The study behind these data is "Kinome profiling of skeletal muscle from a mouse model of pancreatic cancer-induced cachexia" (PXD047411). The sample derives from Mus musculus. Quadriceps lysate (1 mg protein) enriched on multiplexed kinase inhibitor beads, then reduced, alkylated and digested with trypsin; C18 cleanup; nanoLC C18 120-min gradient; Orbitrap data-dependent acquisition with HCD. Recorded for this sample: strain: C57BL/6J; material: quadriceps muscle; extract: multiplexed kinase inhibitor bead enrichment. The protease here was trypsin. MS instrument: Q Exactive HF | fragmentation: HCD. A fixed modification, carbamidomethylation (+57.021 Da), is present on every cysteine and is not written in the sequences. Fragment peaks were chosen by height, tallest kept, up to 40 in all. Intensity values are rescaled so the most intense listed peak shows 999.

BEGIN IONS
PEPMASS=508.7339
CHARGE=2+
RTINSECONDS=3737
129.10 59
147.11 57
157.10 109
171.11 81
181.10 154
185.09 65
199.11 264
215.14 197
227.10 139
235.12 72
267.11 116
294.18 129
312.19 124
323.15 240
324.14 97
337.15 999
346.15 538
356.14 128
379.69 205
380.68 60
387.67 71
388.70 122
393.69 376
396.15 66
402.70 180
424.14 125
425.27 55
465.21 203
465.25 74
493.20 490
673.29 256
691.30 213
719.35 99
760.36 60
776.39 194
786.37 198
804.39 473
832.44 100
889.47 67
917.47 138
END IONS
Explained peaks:
mz,ion
199.11,a2
227.10,b2
Best match: EPTEEQQR
Est. probability: 60%
Other contenders: nothing close